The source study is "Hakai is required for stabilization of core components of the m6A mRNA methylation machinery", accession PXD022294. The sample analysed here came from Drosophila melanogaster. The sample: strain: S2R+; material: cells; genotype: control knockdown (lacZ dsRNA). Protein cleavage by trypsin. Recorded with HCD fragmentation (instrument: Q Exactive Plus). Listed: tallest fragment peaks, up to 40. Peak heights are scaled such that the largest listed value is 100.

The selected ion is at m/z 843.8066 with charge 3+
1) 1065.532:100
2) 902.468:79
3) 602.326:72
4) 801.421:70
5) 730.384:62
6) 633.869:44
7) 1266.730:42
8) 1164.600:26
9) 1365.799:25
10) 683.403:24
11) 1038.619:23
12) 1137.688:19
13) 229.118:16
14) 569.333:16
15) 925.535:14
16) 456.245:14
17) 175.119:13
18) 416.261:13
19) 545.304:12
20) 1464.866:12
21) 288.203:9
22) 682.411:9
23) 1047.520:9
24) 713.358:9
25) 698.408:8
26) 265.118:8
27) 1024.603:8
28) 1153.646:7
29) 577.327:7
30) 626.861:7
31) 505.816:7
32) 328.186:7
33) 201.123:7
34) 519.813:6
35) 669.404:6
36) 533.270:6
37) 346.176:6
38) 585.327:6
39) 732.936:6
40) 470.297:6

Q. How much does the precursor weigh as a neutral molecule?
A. Neutral mass = 3 × (m/z − 1.00728) = 2528.398 Da.

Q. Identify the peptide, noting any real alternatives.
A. {"LDINLLDKIVEVVYTAQGEQLR": "90%"}

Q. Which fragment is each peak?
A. 175.12 y1; 201.12 a2; 229.12 b2; 265.12 internal-YT; 288.20 y2; 328.19 internal-VEV; 416.26 y3; 456.25 b4; 470.30 internal-LLDK; 519.81 b9^2; 533.27 y9^2; 545.30 y4; 569.33 b5; 602.33 y5; 633.87 b11^2; 682.41 b6; 683.40 b12^2; 713.36 y6-NH3; 730.38 y6; 732.94 b13^2; 801.42 y7; 902.47 y8; 925.54 b8; 1038.62 b9; 1047.52 y9-H2O; 1065.53 y9; 1137.69 b10; 1164.60 y10; 1266.73 b11; 1365.80 b12; 1464.87 b13

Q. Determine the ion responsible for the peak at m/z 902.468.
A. The ion y8 accounts for m/z 902.468: the last 8 residues (TAQGEQLR), charge 1+.